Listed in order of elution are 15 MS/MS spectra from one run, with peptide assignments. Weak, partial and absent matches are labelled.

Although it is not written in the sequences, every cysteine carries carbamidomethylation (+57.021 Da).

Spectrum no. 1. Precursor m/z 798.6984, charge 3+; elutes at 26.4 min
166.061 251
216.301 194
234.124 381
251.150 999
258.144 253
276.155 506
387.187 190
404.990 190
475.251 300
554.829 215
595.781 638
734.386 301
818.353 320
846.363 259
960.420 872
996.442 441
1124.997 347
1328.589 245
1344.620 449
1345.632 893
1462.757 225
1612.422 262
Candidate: RNEAYTSRPDGEEEGLDAQEK
ID confidence: uncertain
Annotation:
166.061 251 n/a
216.301 194 n/a
234.124 381 n/a
251.150 999 n/a
258.144 253 y2-H2O
276.155 506 y2
387.187 190 y3-NH3
404.990 190 n/a
475.251 300 y4
554.829 215 n/a
595.781 638 b10++
734.386 301 n/a
818.353 320 n/a
846.363 259 b15++
960.420 872 b17++
996.442 441 n/a
1124.997 347 n/a
1328.589 245 n/a
1344.620 449 n/a
1345.632 893 n/a
1462.757 225 n/a
1612.422 262 n/a

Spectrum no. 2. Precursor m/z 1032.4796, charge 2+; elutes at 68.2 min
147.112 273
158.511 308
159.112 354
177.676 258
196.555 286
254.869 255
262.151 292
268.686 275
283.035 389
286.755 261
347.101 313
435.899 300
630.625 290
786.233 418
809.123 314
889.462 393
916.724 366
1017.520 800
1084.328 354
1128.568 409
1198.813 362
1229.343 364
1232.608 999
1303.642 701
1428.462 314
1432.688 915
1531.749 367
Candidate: SVEGCVEASQGATNDEGLLK
ID confidence: probable
Modified residues: only the fixed ones
Mass error: -1.5 ppm
Bond coverage: 7 of 19
Annotation:
147.112 273 y1
158.511 308 n/a
159.112 354 a2
177.676 258 n/a
196.555 286 n/a
254.869 255 n/a
262.151 292 n/a
268.686 275 n/a
283.035 389 n/a
286.755 261 n/a
347.101 313 internal EGC
435.899 300 n/a
630.625 290 n/a
786.233 418 n/a
809.123 314 n/a
889.462 393 y8
916.724 366 n/a
1017.520 800 y10
1084.328 354 n/a
1128.568 409 n/a
1198.813 362 n/a
1229.343 364 n/a
1232.608 999 y12
1303.642 701 y13
1428.462 314 n/a
1432.688 915 y14
1531.749 367 y15

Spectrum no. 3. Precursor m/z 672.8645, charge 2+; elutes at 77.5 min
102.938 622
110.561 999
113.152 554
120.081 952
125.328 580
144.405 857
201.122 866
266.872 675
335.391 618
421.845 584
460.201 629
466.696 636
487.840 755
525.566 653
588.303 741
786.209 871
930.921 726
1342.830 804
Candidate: LSMALLQKPQES
ID confidence: probable
Modified residues: none
Mass error: +1.9 ppm
Bond coverage: 3 of 11
Annotation:
102.938 622 n/a
110.561 999 n/a
113.152 554 n/a
120.081 952 n/a
125.328 580 n/a
144.405 857 n/a
201.122 866 b2
266.872 675 n/a
335.391 618 n/a
421.845 584 n/a
460.201 629 y4
466.696 636 n/a
487.840 755 n/a
525.566 653 n/a
588.303 741 y5
786.209 871 n/a
930.921 726 n/a
1342.830 804 n/a

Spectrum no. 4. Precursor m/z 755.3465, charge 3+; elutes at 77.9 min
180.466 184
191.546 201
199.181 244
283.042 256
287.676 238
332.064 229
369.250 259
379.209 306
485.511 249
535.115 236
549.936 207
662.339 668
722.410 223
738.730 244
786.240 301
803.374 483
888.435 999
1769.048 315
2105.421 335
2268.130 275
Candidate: GQHPPSAQVMNNDPEPWGFR
ID confidence: uncertain
Annotation:
180.466 184 n/a
191.546 201 n/a
199.181 244 n/a
283.042 256 n/a
287.676 238 n/a
332.064 229 n/a
369.250 259 n/a
379.209 306 y3
485.511 249 n/a
535.115 236 n/a
549.936 207 n/a
662.339 668 y5
722.410 223 n/a
738.730 244 n/a
786.240 301 n/a
803.374 483 b8
888.435 999 y7
1769.048 315 n/a
2105.421 335 n/a
2268.130 275 n/a

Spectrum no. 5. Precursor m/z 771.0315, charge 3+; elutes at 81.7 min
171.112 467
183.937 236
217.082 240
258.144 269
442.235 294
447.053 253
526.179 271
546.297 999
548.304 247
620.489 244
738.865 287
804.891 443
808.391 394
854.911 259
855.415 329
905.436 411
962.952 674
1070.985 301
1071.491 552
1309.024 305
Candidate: GLSEDTTDQTLRDAFDGATAAR
ID confidence: probable
Modified residues: none
Mass error: +0.1 ppm
Bond coverage: 7 of 21
Annotation:
171.112 467 b2
183.937 236 n/a
217.082 240 internal SE
258.144 269 b3
442.235 294 n/a
447.053 253 n/a
526.179 271 n/a
546.297 999 y6
548.304 247 n/a
620.489 244 n/a
738.865 287 n/a
804.891 443 n/a
808.391 394 y8
854.911 259 y16++
855.415 329 y16++ isotope
905.436 411 y17++
962.952 674 y18++
1070.985 301 y20++
1071.491 552 y20++ isotope
1309.024 305 n/a

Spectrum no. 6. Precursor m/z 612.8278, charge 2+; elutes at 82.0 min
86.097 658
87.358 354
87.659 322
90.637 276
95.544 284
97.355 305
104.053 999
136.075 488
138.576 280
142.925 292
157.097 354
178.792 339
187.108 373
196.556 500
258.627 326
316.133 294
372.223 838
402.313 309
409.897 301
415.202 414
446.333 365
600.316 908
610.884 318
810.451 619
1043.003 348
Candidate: SPMVPLPMPQK
ID confidence: probable
Modified residues: none
Mass error: +0.3 ppm
Bond coverage: 4 of 10
Annotation:
86.097 658 immonium L/I
87.358 354 n/a
87.659 322 n/a
90.637 276 n/a
95.544 284 n/a
97.355 305 n/a
104.053 999 immonium M
136.075 488 n/a
138.576 280 n/a
142.925 292 n/a
157.097 354 a2
178.792 339 n/a
187.108 373 n/a
196.556 500 n/a
258.627 326 n/a
316.133 294 b3
372.223 838 y3
402.313 309 n/a
409.897 301 n/a
415.202 414 b4
446.333 365 n/a
600.316 908 y5
610.884 318 n/a
810.451 619 y7
1043.003 348 n/a

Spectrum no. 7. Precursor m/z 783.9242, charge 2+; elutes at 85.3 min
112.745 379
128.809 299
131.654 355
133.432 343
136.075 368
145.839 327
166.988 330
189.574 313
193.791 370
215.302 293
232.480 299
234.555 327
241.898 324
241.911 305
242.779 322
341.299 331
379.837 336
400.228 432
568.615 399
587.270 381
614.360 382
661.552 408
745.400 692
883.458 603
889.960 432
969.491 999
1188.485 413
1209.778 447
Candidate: VGLTNISHMLTPAGR
ID confidence: probable
Modified residues: none
Mass error: -0.6 ppm
Bond coverage: 4 of 14
Annotation:
112.745 379 n/a
128.809 299 n/a
131.654 355 n/a
133.432 343 n/a
136.075 368 n/a
145.839 327 n/a
166.988 330 n/a
189.574 313 n/a
193.791 370 n/a
215.302 293 n/a
232.480 299 n/a
234.555 327 n/a
241.898 324 n/a
241.911 305 n/a
242.779 322 n/a
341.299 331 n/a
379.837 336 n/a
400.228 432 y4
568.615 399 n/a
587.270 381 n/a
614.360 382 y6
661.552 408 n/a
745.400 692 y7
883.458 603 n/a
889.960 432 n/a
969.491 999 y9
1188.485 413 n/a
1209.778 447 n/a

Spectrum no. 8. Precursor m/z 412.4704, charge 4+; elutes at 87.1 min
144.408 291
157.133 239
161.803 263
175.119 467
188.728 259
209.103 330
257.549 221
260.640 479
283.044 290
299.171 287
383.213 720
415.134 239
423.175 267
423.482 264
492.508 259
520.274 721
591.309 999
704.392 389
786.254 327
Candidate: LSTDDLNALIAHAHR
ID confidence: probable
Modified residues: none
Mass error: -0.7 ppm
Bond coverage: 5 of 14
Annotation:
144.408 291 n/a
157.133 239 n/a
161.803 263 n/a
175.119 467 y1
188.728 259 n/a
209.103 330 internal AH
257.549 221 n/a
260.640 479 y4++
283.044 290 n/a
299.171 287 internal LNA
383.213 720 y3
415.134 239 n/a
423.175 267 n/a
423.482 264 n/a
492.508 259 n/a
520.274 721 y4
591.309 999 y5
704.392 389 y6
786.254 327 n/a

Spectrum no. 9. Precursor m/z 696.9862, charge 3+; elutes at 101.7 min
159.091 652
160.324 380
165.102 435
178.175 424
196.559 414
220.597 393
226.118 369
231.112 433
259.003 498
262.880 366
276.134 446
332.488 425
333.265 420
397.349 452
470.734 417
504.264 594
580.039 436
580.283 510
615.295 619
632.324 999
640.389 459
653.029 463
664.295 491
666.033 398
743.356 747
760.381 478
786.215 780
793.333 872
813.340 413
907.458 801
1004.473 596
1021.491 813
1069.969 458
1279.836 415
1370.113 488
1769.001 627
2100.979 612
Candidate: DKYQEEFQNFQQELDK
ID confidence: probable
Modified residues: none
Mass error: -3.3 ppm
Bond coverage: 7 of 15
Annotation:
159.091 652 n/a
160.324 380 n/a
165.102 435 n/a
178.175 424 n/a
196.559 414 n/a
220.597 393 n/a
226.118 369 b2-H2O
231.112 433 n/a
259.003 498 n/a
262.880 366 n/a
276.134 446 n/a
332.488 425 n/a
333.265 420 n/a
397.349 452 n/a
470.734 417 n/a
504.264 594 y4
580.039 436 n/a
580.283 510 n/a
615.295 619 y5-NH3
632.324 999 y5
640.389 459 n/a
653.029 463 n/a
664.295 491 b5
666.033 398 n/a
743.356 747 y6-NH3
760.381 478 y6
786.215 780 n/a
793.333 872 b6
813.340 413 n/a
907.458 801 y7
1004.473 596 y8-NH3
1021.491 813 y8
1069.969 458 n/a
1279.836 415 n/a
1370.113 488 n/a
1769.001 627 n/a
2100.979 612 n/a

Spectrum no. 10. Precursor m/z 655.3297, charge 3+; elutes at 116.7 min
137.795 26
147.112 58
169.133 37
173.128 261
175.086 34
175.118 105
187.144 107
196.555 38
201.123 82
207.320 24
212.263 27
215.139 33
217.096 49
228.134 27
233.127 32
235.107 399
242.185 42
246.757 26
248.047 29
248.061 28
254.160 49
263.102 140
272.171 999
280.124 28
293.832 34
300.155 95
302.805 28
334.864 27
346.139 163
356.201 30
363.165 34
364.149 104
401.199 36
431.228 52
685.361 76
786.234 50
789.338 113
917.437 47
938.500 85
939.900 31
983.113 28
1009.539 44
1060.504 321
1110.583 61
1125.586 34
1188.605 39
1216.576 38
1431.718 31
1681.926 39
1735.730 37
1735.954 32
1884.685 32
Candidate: DFTIADLKPYDGLQDPR
ID confidence: probable
Modified residues: none
Mass error: -0.7 ppm
Bond coverage: 7 of 16
Annotation:
137.795 26 n/a
147.112 58 n/a
169.133 37 n/a
173.128 261 n/a
175.086 34 n/a
175.118 105 y1
187.144 107 internal TI-CO
196.555 38 n/a
201.123 82 n/a
207.320 24 n/a
212.263 27 n/a
215.139 33 internal TI
217.096 49 n/a
228.134 27 n/a
233.127 32 n/a
235.107 399 a2
242.185 42 internal LK
246.757 26 n/a
248.047 29 n/a
248.061 28 n/a
254.160 49 y2-H2O
263.102 140 b2
272.171 999 y2
280.124 28 n/a
293.832 34 n/a
300.155 95 internal IAD
302.805 28 n/a
334.864 27 n/a
346.139 163 b3-H2O
356.201 30 n/a
363.165 34 n/a
364.149 104 b3
401.199 36 internal TIAD
431.228 52 n/a
685.361 76 y6
786.234 50 n/a
789.338 113 n/a
917.437 47 n/a
938.500 85 n/a
939.900 31 n/a
983.113 28 n/a
1009.539 44 n/a
1060.504 321 y9
1110.583 61 n/a
1125.586 34 n/a
1188.605 39 y10
1216.576 38 n/a
1431.718 31 b13-H2O
1681.926 39 n/a
1735.730 37 n/a
1735.954 32 n/a
1884.685 32 n/a

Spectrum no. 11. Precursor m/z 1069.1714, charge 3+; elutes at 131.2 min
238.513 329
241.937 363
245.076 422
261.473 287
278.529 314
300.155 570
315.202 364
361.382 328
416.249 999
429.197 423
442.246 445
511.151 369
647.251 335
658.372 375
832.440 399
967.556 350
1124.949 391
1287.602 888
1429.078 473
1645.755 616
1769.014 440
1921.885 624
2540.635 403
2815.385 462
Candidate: ALDELMDGDIIVFQKDDPENDSSELPTAK
ID confidence: probable
Modified residues: none
Mass error: -3.0 ppm
Bond coverage: 7 of 28
Annotation:
238.513 329 n/a
241.937 363 n/a
245.076 422 n/a
261.473 287 n/a
278.529 314 n/a
300.155 570 b3
315.202 364 n/a
361.382 328 n/a
416.249 999 y4
429.197 423 b4
442.246 445 n/a
511.151 369 n/a
647.251 335 n/a
658.372 375 y6
832.440 399 y8
967.556 350 n/a
1124.949 391 n/a
1287.602 888 y12
1429.078 473 n/a
1645.755 616 y15
1769.014 440 n/a
1921.885 624 n/a
2540.635 403 n/a
2815.385 462 n/a

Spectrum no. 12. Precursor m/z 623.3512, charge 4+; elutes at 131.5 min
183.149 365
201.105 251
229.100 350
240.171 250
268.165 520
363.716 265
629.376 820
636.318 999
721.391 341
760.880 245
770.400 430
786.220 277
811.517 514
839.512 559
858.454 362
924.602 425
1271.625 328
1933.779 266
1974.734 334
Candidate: YRIPVPILPGLPMANHGNYIVR
ID confidence: probable
Modified residues: none
Mass error: +1.1 ppm
Bond coverage: 6 of 21
Annotation:
183.149 365 n/a
201.105 251 internal PM-CO
229.100 350 internal PM
240.171 250 n/a
268.165 520 internal LPG
363.716 265 b6++
629.376 820 b5
636.318 999 y11++
721.391 341 y6
760.880 245 n/a
770.400 430 n/a
786.220 277 n/a
811.517 514 a7
839.512 559 b7
858.454 362 y7
924.602 425 n/a
1271.625 328 y11
1933.779 266 n/a
1974.734 334 n/a

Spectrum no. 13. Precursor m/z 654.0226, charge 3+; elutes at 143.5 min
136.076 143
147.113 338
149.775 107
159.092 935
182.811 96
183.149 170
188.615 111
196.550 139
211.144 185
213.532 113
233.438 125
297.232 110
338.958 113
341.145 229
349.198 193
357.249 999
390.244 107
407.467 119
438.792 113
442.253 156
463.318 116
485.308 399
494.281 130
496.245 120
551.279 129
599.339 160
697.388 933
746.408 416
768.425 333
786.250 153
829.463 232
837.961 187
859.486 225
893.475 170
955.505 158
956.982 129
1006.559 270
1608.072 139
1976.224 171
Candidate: KEDLIFIFWAPDGAPLK
ID confidence: secure
Modified residues: none
Mass error: -2.4 ppm
Bond coverage: 9 of 16
Annotation:
136.076 143 n/a
147.113 338 y1
149.775 107 n/a
159.092 935 immonium W
182.811 96 n/a
183.149 170 internal PL-CO
188.615 111 n/a
196.550 139 n/a
211.144 185 internal PL
213.532 113 n/a
233.438 125 n/a
297.232 110 n/a
338.958 113 n/a
341.145 229 internal APDG
349.198 193 y7++
357.249 999 y3
390.244 107 n/a
407.467 119 n/a
438.792 113 n/a
442.253 156 n/a
463.318 116 n/a
485.308 399 y5
494.281 130 n/a
496.245 120 n/a
551.279 129 internal PDGAPL
599.339 160 b5
697.388 933 y7
746.408 416 b6
768.425 333 y8
786.250 153 n/a
829.463 232 n/a
837.961 187 n/a
859.486 225 b7
893.475 170 n/a
955.505 158 n/a
956.982 129 n/a
1006.559 270 b8
1608.072 139 n/a
1976.224 171 n/a

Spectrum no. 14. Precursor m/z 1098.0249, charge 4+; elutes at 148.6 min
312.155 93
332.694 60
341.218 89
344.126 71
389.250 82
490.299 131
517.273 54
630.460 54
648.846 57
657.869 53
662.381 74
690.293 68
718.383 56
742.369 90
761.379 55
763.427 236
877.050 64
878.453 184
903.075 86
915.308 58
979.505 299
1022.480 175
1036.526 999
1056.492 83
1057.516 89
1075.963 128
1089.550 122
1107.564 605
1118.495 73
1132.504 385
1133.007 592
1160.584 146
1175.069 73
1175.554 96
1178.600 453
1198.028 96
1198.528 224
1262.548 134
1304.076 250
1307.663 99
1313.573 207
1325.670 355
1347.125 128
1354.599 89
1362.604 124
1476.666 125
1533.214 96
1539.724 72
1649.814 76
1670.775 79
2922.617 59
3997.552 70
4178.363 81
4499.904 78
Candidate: KQNLEESEVTNSYFHDDNLMETVLNLFAAGTDTTATTLR
ID confidence: probable
Modified residues: none
Mass error: -1.1 ppm
Bond coverage: 17 of 38
Annotation:
312.155 93 n/a
332.694 60 n/a
341.218 89 internal LNL
344.126 71 n/a
389.250 82 y3
490.299 131 y4
517.273 54 n/a
630.460 54 n/a
648.846 57 n/a
657.869 53 n/a
662.381 74 y6
690.293 68 n/a
718.383 56 n/a
742.369 90 b6
761.379 55 n/a
763.427 236 y7
877.050 64 n/a
878.453 184 y8
903.075 86 n/a
915.308 58 n/a
979.505 299 y9
1022.480 175 n/a
1036.526 999 y10
1056.492 83 n/a
1057.516 89 b9
1075.963 128 b18++
1089.550 122 y11-H2O
1107.564 605 y11
1118.495 73 n/a
1132.504 385 b19++
1133.007 592 b19++ isotope
1160.584 146 y12-H2O
1175.069 73 n/a
1175.554 96 n/a
1178.600 453 y12
1198.028 96 b20++
1198.528 224 b20++ isotope
1262.548 134 b21++
1304.076 250 b22-H2O++
1307.663 99 y13-H2O
1313.573 207 n/a
1325.670 355 y13
1347.125 128 n/a
1354.599 89 n/a
1362.604 124 b23++
1476.666 125 n/a
1533.214 96 n/a
1539.724 72 n/a
1649.814 76 n/a
1670.775 79 n/a
2922.617 59 n/a
3997.552 70 n/a
4178.363 81 n/a
4499.904 78 n/a

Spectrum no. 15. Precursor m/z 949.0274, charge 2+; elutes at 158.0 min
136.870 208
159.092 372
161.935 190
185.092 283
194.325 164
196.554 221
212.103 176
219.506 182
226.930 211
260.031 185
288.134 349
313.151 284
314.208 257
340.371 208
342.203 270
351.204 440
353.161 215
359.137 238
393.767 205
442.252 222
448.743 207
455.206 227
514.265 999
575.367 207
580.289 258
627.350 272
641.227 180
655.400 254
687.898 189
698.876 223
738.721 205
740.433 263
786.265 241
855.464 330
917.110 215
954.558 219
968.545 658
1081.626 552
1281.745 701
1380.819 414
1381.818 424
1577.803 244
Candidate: AGTTWVSLILDLLYFGK
ID confidence: secure
Modified residues: none
Mass error: +0.3 ppm
Bond coverage: 9 of 16
Annotation:
136.870 208 n/a
159.092 372 immonium W
161.935 190 n/a
185.092 283 n/a
194.325 164 n/a
196.554 221 n/a
212.103 176 b3-H2O
219.506 182 n/a
226.930 211 n/a
260.031 185 n/a
288.134 349 internal TW
313.151 284 b4-H2O
314.208 257 internal SLI
340.371 208 n/a
342.203 270 internal ILD
351.204 440 y3
353.161 215 n/a
359.137 238 n/a
393.767 205 n/a
442.252 222 n/a
448.743 207 n/a
455.206 227 n/a
514.265 999 y4
575.367 207 n/a
580.289 258 n/a
627.350 272 y5
641.227 180 n/a
655.400 254 n/a
687.898 189 n/a
698.876 223 n/a
738.721 205 n/a
740.433 263 y6
786.265 241 n/a
855.464 330 y7
917.110 215 n/a
954.558 219 n/a
968.545 658 y8
1081.626 552 y9
1281.745 701 y11
1380.819 414 y12
1381.818 424 y12 isotope
1577.803 244 n/a

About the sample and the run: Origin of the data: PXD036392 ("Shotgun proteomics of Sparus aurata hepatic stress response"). The sample analysed here came from Sparus aurata. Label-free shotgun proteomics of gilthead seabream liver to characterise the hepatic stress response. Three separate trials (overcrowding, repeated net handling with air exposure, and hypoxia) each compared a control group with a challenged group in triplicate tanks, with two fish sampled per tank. Sample details: material: liver; trial: overcrowding; time: 54 days. Cleaved with trypsin. Recorded on Q Exactive.